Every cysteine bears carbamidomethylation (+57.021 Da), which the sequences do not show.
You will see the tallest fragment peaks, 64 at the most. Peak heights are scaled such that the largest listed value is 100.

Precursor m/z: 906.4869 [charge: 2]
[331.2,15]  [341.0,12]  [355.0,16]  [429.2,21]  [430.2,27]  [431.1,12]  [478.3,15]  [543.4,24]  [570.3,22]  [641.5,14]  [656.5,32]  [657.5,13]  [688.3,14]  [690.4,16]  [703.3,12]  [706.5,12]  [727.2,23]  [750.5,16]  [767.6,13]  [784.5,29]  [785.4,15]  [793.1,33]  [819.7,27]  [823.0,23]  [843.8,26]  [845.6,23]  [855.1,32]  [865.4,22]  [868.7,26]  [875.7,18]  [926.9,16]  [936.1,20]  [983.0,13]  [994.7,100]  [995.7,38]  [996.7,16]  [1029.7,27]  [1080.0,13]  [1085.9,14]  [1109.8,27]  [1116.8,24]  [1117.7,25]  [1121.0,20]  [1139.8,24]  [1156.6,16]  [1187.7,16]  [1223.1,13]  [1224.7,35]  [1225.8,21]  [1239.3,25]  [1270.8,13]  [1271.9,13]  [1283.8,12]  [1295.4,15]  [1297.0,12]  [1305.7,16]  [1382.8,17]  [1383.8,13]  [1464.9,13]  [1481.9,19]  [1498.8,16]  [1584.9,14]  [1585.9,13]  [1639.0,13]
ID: NISSWDDPLGALIVGVR [near certain, 99%]
Theoretical neutral mass: 1810.9577 Da | Mass error: +0.8 ppm | Cleavages seen: 9 of 16 | Order not fixed by the main ion series: N1-I2, S3-W5, P8-L9, G10-A11, G15-R17
What each peak is: 331.2 is y(3), 430.2 is y(4), 543.4 is y(5), 570.3 is b(5)-H2O, 656.5 is y(6), 657.5 is y(6) 13C, 703.3 is b(6), 784.5 is y(8), 785.4 is y(8) 13C, 793.1 is y(15)^2, 994.7 is y(10), 995.7 is y(10) 13C, 1109.8 is y(11), 1156.6 is b(11), 1224.7 is y(12), 1225.8 is y(12) 13C, 1382.8 is b(13), 1383.8 is b(13) 13C, 1584.9 is y(15), 1585.9 is y(15) 13C

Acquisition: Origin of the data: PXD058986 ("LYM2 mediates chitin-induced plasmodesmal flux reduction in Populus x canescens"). Sample organism: Populus tremula x Populus alba. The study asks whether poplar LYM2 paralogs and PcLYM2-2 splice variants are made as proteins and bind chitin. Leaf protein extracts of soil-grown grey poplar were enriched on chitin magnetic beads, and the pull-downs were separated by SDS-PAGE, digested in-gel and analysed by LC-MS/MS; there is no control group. The sample: strain: INRA 717-1B4; material: leaf; extract: chitin bead affinity pull-down, SDS-PAGE gel slice in-gel tryptic digest. The digestion used trypsin. What were the spectra measured on? LTQ Orbitrap Velos. Fragment m/z values are accurate only to about 0.5.